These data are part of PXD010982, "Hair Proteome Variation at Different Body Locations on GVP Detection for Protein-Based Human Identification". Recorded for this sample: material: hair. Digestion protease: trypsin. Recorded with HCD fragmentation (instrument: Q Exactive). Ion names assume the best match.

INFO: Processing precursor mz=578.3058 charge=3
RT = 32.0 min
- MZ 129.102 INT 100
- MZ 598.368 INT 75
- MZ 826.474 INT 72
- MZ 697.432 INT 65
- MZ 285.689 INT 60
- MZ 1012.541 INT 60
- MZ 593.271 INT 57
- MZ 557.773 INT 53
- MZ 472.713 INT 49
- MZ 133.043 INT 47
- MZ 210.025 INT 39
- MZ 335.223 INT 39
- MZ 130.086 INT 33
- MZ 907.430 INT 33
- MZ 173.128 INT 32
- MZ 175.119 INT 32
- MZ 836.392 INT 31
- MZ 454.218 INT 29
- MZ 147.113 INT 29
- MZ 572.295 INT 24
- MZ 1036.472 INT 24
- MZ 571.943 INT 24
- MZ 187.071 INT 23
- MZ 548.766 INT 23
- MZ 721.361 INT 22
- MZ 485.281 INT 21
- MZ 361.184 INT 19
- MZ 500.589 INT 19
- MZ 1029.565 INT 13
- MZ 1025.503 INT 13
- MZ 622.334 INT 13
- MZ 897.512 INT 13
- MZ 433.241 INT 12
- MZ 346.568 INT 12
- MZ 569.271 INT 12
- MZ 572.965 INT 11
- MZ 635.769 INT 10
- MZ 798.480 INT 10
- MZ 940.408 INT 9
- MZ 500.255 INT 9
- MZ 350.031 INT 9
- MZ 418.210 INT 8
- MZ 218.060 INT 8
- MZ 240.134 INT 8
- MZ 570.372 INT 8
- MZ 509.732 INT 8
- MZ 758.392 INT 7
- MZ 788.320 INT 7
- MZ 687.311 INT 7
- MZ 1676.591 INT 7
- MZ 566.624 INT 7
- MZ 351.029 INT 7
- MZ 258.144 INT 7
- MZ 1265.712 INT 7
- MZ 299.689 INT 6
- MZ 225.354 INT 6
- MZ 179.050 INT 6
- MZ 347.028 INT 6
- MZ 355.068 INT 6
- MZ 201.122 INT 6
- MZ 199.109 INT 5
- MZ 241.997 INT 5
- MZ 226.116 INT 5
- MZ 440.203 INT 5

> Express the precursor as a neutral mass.
That works out to 1731.896 Da: (m/z − 1.00728) × 3.

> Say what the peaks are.
147.113 is y1 | 433.241 is y4 | 593.271 is y5 | 721.361 is y6 | 361.184 is y6++ | 836.392 is y7 | 907.430 is y8 | 454.218 is y8++ | 1036.472 is y9 | 201.122 is b2 | 485.281 is b4 | 598.368 is b5 | 299.689 is b5++ | 697.432 is b6 | 826.474 is b7 | 897.512 is b8 | 1012.541 is b9 | 129.102 is y1-H2O | 130.086 is y1-NH3 | 258.144 is y2-NH3 | 509.732 is y9-H2O++ | 758.392 is y13-NH3++ | 173.128 is a2 | 570.372 is a5 | 798.480 is a7 | 572.295 is prec-H2O+++ | 187.071 is int(AD) | 218.060 is int(C(+57.02)G) | 133.043 is imm. C(cam)

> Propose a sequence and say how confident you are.
SLRQLVEADKC(+57.02)GTQK
Confidence: almost certain

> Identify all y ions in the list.
y1, y4, y5, y6, y7, y8 and y9.

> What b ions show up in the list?
b2, b4, b5, b6, b7, b8 and b9.